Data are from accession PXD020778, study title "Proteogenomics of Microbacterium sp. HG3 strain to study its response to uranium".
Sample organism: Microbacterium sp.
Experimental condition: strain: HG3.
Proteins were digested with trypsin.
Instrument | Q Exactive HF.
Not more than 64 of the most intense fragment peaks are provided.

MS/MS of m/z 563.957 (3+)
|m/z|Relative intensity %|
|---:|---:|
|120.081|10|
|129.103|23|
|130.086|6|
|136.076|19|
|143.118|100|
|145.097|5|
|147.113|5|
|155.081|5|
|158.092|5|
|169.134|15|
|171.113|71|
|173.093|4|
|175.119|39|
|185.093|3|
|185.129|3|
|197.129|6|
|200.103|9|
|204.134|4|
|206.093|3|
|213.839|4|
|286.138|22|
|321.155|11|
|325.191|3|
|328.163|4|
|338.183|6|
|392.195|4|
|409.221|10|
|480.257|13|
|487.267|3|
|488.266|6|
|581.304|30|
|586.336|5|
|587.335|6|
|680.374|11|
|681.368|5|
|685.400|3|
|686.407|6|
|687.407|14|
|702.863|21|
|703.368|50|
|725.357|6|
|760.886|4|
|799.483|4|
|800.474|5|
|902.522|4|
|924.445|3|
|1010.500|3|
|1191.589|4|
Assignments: 136.076 immonium Y, 143.118 a2, 145.097 internal-TA-CO, 155.081 internal-TA-H2O, 158.092 y1-NH3, 169.134 internal-PV-CO, 171.113 b2, 173.093 internal-TA, 175.119 y1, 197.129 internal-PV, 286.138 b3, 321.155 y2-NH3, 338.183 y2, 392.195 y3-NH3, 409.221 y3, 480.257 y4, 581.304 y5, 680.374 y6, 702.863 y12²⁺, 725.357 internal-PVQRDE, 924.445 y8, 1010.500 b9, 1191.589 y10-NH3
Peptide matches:
* VADPVQRDEVTAAYR (prob. 99%)
Modifications: none
Molecular formula: C72H116N22O25
Share of listed intensity explained: 68%
Backbone bonds with an ion: 9 of 14
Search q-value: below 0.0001
Order taken from the database: V1-A2, P4-R7, D8-E9